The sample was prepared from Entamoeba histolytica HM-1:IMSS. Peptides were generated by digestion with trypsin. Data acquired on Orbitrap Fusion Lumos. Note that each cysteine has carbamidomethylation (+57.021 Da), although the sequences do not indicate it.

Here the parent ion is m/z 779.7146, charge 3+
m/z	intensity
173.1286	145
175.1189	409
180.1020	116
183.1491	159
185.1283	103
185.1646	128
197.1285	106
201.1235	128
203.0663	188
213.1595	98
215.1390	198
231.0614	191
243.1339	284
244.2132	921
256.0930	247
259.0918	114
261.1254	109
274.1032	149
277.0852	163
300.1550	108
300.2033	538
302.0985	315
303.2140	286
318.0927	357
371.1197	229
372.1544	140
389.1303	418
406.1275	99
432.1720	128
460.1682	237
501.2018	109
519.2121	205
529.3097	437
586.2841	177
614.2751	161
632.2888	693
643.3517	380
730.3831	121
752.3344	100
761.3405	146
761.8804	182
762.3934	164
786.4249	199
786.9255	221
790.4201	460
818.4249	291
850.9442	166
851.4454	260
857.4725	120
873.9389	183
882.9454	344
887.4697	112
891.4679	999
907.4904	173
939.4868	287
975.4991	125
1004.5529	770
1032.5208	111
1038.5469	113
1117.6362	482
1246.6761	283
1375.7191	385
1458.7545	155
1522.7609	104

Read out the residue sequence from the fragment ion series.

The neutral mass calculated from the precursor m/z 779.7146 and charge 3+ is 2336.122 Da.

The y ions, taken from the C-terminus, build up from water plus a proton (19.018):
y1 175.1189: +156.1011 = R
y2 303.2140: +128.0951 = K
y4 529.3097: +226.0957 = a gap consistent with E + P
y5 643.3517: +114.0420 = N
y6 790.4201: +147.0684 = F
y7 891.4679: +101.0478 = T
y8 1004.5529: +113.0850 = L/I
y9 1117.6362: +113.0833 = L/I
y10 1246.6761: +129.0399 = E
y11 1375.7191: +129.0430 = E
y12 1522.7609: +147.0418 = M(+15.99)
Between the last y ion and the whole peptide (MH+): 814.37 = an open gap

The b-ion series, read from the N-terminus, with a start of 1.007 (one proton):
b? 274.1032: +273.0959 = a gap consistent with C(+57.02) + L/I, or S + W
b? 389.1303: +115.0271 = D
b? 460.1682: +71.0379 = A

From b 460.1682, y 1522.7609 and the neutral mass: 355.21 = an open gap

That gives {273.0959}DA{355.21}M(+15.99)EELLTFN{226.0957}KR; these steps do not settle the rest. Read L as L or I.

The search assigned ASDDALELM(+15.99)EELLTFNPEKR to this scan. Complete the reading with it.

- ASD: calculated 273.096, observed 273.0959
- LEL: calculated 355.211, observed 355.21
- PE: calculated 226.095, observed 226.0957
Total: 2336.121 Da calculated, 2336.122 Da from the precursor.

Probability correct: 99%
Fragment matches:
- y7, 891.4679
- y8, 1004.5529
- y9, 1117.6362
- y6, 790.4201
- y4, 529.3097
- b4, 389.1303
- y1, 175.1189
- y11, 1375.7191
- y5, 643.3517
- internal-SDD, 318.0927
- y14++, 882.9454
- internal-DDA, 302.0985
- y13++, 818.4249
- y15++, 939.4868
- y2, 303.2140
- internal-LE, 243.1339
- y10, 1246.6761
- y14-CH4SO++ isotope, 851.4454
- b3-H2O, 256.0930
- b5, 460.1682
- b4-H2O, 371.1197
- y13-CH4SO++ isotope, 786.9255
- internal-ELM(+15.99)E, 519.2121
- y13-CH4SO++, 786.4249
- internal-LT, 215.1390
- internal-DD, 231.0614
- internal-SD, 203.0663
- y14-H2O++, 873.9389
- y12++, 761.8804
- y15-CH4SO++, 907.4904
- y14-CH4SO++, 850.9442
- internal-M(+15.99)E, 277.0852
- y12-CH4SO, 1458.7545
- b3, 274.1032
- a5, 432.1720
- internal-EE, 259.0918
- y17++, 1032.5208
- internal-LM(+15.99), 261.1254
- internal-DAL, 300.1550
- internal-LT-H2O, 197.1285
- y12, 1522.7609
- internal-AL, 185.1283
- internal-M(+15.99)EE, 406.1275